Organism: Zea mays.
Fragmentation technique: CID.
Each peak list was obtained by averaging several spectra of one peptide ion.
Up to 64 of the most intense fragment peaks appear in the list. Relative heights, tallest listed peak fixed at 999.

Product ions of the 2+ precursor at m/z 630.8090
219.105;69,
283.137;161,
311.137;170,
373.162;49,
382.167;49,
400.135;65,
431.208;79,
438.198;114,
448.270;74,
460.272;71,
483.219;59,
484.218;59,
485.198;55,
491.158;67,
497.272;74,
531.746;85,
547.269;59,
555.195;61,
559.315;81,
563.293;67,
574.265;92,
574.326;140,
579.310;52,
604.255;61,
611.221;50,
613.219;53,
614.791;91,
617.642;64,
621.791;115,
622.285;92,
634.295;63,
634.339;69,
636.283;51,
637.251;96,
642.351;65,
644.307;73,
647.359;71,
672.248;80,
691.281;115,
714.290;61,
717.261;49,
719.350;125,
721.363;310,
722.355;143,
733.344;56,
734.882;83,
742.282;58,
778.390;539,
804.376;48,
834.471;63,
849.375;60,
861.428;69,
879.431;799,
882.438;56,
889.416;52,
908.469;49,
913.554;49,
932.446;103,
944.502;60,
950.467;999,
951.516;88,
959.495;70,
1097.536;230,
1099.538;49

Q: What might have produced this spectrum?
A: YFATGSADTSIK (high)

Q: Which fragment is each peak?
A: 283.137 (a_2), 311.137 (b_2), 382.167 (b_3), 431.208 (y_9-H2O²⁺), 448.270 (y_4), 483.219 (b_4), 563.293 (y_5), 621.791 (p-H2O²⁺), 622.285 (p-NH3²⁺), 634.339 (y_6), 721.363 (y_7), 722.355 (y_7 13C), 778.390 (y_8), 861.428 (y_9-H2O), 879.431 (y_9), 932.446 (y_10-H2O), 950.467 (y_10), 1097.536 (y_11)